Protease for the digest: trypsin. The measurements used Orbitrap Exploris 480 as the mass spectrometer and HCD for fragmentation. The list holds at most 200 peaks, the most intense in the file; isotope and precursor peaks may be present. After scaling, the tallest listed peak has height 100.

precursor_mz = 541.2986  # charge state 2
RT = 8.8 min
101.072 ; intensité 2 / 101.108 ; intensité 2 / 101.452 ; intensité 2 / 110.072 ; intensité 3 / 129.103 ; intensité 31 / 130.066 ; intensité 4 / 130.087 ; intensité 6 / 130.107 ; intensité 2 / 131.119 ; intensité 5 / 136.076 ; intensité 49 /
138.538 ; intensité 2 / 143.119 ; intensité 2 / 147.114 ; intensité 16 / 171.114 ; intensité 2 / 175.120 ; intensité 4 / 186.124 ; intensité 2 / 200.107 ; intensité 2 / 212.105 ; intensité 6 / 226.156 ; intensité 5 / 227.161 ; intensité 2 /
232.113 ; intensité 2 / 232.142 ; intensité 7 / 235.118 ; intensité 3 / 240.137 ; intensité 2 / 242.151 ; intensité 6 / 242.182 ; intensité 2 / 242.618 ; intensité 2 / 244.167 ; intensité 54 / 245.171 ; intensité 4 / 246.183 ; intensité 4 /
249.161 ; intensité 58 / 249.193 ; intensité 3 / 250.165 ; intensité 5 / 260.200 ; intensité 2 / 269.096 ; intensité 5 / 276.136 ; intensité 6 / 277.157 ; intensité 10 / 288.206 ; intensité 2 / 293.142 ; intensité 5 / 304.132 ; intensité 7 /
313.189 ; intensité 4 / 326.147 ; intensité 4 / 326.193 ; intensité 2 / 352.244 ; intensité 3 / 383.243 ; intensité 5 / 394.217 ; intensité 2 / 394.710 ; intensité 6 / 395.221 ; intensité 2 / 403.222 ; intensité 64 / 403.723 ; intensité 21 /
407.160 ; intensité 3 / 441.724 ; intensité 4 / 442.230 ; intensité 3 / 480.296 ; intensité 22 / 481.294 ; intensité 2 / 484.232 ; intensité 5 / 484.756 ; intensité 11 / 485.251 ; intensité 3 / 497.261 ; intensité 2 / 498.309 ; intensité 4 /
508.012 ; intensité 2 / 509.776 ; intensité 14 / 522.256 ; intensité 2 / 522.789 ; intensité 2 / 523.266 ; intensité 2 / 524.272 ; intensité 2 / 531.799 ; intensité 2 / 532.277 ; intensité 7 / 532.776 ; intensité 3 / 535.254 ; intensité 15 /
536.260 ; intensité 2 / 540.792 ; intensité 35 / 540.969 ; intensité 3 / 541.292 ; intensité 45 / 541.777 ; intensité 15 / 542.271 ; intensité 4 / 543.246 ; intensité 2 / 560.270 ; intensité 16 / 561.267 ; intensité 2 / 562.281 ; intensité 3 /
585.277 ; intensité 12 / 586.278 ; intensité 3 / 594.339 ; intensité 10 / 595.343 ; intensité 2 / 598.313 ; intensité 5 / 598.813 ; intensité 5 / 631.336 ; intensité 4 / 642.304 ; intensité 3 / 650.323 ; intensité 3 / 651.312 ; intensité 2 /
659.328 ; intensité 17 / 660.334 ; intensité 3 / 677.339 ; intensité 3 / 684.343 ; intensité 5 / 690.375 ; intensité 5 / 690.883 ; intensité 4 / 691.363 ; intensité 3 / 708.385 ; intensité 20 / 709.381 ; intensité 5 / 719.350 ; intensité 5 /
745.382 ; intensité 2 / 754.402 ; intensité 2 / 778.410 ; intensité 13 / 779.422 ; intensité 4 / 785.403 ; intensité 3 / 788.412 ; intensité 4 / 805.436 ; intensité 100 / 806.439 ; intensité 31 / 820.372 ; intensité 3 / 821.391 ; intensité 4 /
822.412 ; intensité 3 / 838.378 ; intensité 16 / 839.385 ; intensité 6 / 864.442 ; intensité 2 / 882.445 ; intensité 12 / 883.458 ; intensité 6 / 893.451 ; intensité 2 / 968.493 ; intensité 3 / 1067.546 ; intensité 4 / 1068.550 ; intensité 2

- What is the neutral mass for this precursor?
  The m/z less the proton mass (1.00728), all multiplied by 2, is 1080.583 Da.

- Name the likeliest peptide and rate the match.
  {"IYPNNPHVK": "99%"}

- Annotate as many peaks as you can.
  - 101.108: Imm-K
- 110.072: Imm-H
- 129.103: y1-H2O
- 130.087: y1-NH3
- 130.107: y1-H2O+i
- 136.076: Imm-Y
- 147.114: y1
- 212.105: int(PN)
- 232.142: y4-NH3²⁺
- 235.118: int(PH)
- 246.183: y2
- 249.161: a2
- 250.165: a2+i
- 277.157: b2
- 326.147: int(PNN)
- 383.243: y3
- 394.710: y7-NH3²⁺
- 403.222: y7²⁺
- 403.723: y7²⁺+i
- 480.296: y4
- 484.756: y8²⁺
- 585.277: b5-NH3
- 586.278: b5-NH3+i
- 594.339: y5
- 595.343: y5+i
- 659.328: int(PNNPHV)
- 660.334: int(PNNPHV)+i
- 691.363: y6-NH3
- 708.385: y6
- 788.412: y7-NH3
- 805.436: y7
- 806.439: y7+i
- 968.493: y8

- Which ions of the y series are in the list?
  y1, y2, y3, y4, y5, y6, y7 and y8.

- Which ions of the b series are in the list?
  b2.

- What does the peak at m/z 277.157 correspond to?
  The peak at m/z 277.157 comes from b2, that is, the first 2 residues (IY), charge 1+.